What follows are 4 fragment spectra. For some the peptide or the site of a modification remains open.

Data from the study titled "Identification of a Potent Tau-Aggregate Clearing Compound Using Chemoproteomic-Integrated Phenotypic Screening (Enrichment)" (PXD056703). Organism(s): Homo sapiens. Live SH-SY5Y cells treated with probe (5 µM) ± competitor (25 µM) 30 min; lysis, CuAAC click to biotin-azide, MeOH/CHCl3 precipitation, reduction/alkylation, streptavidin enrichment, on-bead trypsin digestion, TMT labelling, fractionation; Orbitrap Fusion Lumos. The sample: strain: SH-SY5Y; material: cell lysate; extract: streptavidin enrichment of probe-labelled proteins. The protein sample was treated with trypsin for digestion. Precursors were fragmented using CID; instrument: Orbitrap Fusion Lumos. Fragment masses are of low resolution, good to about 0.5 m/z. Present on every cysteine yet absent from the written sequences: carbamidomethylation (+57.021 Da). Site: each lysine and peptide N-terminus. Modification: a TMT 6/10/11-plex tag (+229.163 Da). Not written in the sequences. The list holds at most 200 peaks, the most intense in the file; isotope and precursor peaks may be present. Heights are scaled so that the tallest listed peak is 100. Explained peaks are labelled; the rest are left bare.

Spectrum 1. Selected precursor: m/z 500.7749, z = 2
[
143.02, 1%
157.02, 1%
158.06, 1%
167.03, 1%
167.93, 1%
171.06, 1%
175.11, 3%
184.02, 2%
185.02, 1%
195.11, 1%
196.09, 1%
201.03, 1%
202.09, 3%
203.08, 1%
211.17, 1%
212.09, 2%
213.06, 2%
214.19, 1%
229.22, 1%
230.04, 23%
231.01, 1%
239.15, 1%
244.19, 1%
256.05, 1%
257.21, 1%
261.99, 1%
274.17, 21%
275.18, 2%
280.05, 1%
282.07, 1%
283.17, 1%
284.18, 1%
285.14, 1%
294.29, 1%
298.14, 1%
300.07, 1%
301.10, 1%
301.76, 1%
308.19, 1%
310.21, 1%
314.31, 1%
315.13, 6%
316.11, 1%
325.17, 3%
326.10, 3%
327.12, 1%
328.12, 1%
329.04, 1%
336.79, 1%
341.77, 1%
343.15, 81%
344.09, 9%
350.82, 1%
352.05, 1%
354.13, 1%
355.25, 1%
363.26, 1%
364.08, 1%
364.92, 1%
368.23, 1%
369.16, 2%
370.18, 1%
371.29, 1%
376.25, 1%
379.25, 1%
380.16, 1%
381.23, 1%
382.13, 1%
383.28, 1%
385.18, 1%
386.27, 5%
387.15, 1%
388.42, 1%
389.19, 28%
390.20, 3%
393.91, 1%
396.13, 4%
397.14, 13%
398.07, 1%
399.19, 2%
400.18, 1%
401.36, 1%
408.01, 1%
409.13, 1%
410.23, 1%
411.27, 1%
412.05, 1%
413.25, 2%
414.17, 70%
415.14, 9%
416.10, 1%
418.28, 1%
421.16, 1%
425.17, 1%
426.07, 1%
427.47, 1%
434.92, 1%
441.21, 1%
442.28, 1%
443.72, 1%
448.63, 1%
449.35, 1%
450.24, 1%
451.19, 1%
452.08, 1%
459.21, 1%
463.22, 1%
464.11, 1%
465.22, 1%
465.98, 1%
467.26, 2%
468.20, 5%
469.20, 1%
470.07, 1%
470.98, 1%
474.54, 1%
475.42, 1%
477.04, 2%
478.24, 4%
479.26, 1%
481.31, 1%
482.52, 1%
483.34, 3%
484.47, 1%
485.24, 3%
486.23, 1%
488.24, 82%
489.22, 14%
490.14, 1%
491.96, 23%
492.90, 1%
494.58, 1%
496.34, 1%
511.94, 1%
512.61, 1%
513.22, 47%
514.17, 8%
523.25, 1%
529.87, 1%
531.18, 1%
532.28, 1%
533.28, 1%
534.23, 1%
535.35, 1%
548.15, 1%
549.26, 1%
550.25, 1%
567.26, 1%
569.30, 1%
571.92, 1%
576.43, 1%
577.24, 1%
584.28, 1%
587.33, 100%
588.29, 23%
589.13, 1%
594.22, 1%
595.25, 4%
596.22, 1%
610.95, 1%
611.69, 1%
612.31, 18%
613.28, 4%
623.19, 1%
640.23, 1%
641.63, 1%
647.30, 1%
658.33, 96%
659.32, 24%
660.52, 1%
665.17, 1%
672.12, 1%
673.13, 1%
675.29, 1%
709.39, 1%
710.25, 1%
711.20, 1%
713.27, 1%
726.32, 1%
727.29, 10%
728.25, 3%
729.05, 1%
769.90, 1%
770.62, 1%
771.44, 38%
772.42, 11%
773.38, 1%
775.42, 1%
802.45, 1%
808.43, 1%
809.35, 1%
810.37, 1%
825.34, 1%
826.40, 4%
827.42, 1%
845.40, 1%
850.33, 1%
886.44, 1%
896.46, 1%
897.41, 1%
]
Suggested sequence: not identified

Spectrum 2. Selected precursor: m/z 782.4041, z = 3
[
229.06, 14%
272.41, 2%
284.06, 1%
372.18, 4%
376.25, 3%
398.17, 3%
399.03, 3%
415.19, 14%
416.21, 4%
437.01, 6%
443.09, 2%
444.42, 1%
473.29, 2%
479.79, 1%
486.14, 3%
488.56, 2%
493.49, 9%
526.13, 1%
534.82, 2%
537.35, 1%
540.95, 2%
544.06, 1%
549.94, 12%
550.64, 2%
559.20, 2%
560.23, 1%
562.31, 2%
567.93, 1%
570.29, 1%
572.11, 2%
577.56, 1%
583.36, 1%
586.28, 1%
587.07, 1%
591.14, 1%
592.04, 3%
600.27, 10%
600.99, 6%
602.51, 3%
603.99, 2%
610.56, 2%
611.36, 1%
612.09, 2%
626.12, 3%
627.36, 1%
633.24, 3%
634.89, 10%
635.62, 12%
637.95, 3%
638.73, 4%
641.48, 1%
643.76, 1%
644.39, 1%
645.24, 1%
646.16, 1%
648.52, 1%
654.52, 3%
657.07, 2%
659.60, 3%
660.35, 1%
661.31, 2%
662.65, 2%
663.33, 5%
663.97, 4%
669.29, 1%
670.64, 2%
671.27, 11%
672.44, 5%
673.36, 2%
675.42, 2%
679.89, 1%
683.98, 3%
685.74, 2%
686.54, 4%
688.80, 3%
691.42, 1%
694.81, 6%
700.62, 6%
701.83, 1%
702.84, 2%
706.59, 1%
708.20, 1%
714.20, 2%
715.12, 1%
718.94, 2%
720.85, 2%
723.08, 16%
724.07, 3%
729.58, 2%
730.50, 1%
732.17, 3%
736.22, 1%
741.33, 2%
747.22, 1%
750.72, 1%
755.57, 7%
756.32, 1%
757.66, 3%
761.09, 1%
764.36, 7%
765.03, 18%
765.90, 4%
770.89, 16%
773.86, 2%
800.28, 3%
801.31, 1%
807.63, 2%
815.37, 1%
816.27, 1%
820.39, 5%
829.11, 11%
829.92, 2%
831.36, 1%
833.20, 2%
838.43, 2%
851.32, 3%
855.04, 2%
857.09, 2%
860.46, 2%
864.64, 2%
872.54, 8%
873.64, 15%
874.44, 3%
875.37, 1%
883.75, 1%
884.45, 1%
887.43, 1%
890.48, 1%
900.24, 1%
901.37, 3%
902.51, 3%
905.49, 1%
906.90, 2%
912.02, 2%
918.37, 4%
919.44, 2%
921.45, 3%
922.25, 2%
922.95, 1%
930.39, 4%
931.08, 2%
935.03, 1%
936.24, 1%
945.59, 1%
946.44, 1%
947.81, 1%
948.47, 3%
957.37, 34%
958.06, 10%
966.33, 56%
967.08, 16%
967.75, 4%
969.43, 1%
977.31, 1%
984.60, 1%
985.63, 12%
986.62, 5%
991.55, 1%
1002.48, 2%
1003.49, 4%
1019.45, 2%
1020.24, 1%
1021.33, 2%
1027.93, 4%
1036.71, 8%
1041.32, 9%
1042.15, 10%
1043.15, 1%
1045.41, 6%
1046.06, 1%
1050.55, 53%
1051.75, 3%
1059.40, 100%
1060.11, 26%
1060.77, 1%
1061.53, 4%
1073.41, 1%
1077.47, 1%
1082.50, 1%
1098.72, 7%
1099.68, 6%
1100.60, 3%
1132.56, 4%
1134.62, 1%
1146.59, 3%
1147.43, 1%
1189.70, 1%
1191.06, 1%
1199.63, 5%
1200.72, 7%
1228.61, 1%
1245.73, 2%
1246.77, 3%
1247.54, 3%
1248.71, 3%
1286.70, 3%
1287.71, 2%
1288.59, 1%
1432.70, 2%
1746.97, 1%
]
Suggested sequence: not identified

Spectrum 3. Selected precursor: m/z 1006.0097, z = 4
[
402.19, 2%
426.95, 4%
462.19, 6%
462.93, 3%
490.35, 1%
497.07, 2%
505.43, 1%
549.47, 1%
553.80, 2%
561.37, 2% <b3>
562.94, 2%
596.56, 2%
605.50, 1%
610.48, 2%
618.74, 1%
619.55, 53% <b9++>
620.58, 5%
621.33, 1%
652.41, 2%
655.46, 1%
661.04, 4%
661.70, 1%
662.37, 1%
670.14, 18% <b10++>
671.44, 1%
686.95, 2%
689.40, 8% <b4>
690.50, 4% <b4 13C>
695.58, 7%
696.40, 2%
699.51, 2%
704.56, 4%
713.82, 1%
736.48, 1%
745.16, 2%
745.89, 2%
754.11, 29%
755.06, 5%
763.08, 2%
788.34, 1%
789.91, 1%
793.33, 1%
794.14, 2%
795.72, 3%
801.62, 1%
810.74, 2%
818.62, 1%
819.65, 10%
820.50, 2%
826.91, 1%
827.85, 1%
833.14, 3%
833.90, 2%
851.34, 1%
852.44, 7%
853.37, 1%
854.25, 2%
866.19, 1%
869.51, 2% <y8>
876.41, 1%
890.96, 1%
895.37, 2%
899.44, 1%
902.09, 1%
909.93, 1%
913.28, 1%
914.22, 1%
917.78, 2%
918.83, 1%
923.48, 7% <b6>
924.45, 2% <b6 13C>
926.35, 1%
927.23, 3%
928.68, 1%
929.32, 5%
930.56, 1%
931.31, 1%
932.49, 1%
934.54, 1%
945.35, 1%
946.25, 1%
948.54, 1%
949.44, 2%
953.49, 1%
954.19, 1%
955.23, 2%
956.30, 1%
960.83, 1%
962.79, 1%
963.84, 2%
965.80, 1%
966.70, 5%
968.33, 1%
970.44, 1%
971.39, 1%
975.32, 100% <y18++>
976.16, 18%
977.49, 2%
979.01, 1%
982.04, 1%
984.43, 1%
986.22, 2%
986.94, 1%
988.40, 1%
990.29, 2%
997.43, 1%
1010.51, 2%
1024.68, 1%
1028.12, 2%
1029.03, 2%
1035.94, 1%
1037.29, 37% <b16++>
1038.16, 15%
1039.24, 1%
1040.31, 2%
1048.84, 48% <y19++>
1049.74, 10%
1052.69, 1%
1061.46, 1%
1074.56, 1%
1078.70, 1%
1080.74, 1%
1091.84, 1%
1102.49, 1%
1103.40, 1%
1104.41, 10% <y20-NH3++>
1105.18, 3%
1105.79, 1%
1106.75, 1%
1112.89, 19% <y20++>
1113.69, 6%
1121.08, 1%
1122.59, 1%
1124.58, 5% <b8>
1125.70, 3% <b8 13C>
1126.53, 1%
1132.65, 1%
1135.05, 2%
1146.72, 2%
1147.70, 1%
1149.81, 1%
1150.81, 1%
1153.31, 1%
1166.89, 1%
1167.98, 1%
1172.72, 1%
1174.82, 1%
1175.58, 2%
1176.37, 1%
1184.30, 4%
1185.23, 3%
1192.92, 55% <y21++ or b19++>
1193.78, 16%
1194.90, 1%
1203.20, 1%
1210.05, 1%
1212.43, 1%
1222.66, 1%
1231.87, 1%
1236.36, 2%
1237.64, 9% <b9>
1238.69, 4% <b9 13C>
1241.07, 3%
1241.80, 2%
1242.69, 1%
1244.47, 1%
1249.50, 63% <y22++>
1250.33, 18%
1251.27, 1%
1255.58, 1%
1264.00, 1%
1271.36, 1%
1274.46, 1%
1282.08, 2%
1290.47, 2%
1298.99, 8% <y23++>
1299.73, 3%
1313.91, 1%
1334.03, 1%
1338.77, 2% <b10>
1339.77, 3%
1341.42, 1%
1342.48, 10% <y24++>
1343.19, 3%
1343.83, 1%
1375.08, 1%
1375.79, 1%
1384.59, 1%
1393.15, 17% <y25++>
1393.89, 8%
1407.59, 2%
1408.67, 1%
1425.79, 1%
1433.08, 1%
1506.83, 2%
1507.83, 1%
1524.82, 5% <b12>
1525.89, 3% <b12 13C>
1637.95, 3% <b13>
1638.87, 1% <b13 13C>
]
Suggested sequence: EMAQYASNITSVLCQFPSQQIANILDSHAATLNR
Est. probability: 99%
Organism: Homo sapiens

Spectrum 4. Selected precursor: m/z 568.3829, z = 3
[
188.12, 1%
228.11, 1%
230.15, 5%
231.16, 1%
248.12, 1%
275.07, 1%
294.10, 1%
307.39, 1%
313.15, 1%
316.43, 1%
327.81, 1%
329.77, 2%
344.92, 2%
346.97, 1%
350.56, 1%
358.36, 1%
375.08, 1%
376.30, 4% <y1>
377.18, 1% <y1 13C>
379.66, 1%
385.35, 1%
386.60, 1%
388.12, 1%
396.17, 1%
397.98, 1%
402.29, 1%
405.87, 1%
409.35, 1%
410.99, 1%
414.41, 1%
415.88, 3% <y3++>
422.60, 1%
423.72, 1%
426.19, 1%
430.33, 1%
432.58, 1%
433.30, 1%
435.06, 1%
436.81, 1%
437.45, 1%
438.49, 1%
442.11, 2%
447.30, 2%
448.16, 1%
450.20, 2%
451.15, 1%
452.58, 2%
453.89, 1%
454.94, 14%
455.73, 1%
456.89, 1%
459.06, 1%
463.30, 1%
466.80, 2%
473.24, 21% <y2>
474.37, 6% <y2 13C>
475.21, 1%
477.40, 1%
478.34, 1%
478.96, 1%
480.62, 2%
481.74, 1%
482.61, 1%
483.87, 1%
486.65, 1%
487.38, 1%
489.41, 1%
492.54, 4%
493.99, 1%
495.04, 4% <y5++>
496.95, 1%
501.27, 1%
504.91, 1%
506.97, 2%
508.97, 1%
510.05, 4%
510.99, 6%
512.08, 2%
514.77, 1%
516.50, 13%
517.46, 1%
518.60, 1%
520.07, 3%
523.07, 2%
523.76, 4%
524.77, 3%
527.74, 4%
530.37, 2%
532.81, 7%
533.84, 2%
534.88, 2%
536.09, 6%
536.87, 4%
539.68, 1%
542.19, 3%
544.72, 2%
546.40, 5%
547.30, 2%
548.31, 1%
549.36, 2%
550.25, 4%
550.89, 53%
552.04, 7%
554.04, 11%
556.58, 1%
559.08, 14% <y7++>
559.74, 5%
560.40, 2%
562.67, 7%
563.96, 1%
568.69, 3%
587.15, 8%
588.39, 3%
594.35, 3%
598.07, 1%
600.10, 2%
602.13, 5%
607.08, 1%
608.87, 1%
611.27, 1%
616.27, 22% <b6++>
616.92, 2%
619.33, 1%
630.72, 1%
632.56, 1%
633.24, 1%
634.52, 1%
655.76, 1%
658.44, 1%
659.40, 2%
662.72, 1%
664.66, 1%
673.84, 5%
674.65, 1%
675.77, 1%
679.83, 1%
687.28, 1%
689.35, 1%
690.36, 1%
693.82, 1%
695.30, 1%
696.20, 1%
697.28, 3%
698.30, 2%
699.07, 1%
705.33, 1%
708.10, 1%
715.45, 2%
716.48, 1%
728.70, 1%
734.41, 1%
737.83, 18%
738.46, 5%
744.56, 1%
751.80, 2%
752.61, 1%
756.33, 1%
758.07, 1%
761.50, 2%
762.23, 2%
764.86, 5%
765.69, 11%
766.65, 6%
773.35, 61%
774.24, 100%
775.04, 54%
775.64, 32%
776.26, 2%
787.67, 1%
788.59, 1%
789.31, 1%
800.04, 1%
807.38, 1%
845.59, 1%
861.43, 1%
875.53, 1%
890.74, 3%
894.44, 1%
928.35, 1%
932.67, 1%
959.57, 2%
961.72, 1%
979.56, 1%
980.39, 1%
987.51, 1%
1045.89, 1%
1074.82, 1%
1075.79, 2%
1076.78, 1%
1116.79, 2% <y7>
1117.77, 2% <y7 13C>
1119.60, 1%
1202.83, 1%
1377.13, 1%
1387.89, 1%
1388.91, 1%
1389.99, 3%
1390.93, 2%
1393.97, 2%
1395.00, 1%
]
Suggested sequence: KAGGTKPK
Est. probability: 90%
Organism: Homo sapiens